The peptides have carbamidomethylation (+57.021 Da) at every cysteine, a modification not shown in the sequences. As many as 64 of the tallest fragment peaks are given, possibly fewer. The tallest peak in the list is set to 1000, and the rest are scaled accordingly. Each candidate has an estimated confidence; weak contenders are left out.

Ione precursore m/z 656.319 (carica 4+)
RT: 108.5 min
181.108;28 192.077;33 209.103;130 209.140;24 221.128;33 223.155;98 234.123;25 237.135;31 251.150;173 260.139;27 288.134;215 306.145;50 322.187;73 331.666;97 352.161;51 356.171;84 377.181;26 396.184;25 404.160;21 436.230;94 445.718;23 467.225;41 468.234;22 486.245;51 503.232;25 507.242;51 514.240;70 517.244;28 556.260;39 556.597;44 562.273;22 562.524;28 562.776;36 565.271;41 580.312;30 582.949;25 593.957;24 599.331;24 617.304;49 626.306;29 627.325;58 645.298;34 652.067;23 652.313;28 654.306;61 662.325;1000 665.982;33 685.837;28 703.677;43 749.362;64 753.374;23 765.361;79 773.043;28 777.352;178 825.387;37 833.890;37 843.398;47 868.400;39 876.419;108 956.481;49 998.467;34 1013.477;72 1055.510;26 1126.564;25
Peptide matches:
#1 GTFAHLSELHCDKLHVDPENFR - 99%
PTMs: only the fixed ones; Formula: C115H172N34O35S; Backbone bonds with an ion: 15 of 21; Neutral mass: 2621.247 Da; Order not fixed by the main ion series: G1-F3, S7-E8, C11-K13, F21-R22
Matched peaks: 181.108 -> internal-AH-CO | 209.103 -> internal-AH | 209.140 -> internal-HV-CO | 223.155 -> internal-HL-CO | 237.135 -> internal-HV | 251.150 -> internal-HL | 288.134 -> b3-H2O | 306.145 -> b3 | 322.187 -> y2 | 331.666 -> y5²⁺ | 352.161 -> internal-HVD | 356.171 -> internal-FAH | 377.181 -> b4 | 404.160 -> internal-CDK | 436.230 -> y3 | 467.225 -> internal-HLSE | 486.245 -> a5 | 507.242 -> y8²⁺ | 514.240 -> b5 | 517.244 -> internal-CDKL | 556.260 -> y13³⁺ | 556.597 -> y13³⁺ isotope | 565.271 -> y4 | 582.949 -> b15³⁺ | 593.957 -> y14³⁺ | 599.331 -> a6 | 627.325 -> b6 | 645.298 -> y5-NH3 | 662.325 -> y5 | 665.982 -> y16³⁺ | 703.677 -> y17³⁺ | 749.362 -> y18³⁺ | 765.361 -> y12²⁺ | 773.043 -> y19³⁺ | 777.352 -> y6 | 825.387 -> b8-H2O | 833.890 -> y13²⁺ | 843.398 -> b8 | 876.419 -> y7 | 956.481 -> b9 | 998.467 -> y16²⁺ | 1013.477 -> y8 | 1126.564 -> y9

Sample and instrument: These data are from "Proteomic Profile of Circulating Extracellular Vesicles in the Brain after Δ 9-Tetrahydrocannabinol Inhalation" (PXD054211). The sample derives from Rattus norvegicus. Recorded for this sample: strain: Wistar; material: cerebrospinal fluid extracellular vesicles; extract: size-exclusion EV isolation, RIPA lysis, tryptic digest. Protease used: trypsin. The spectra were recorded on Q Exactive HF-X.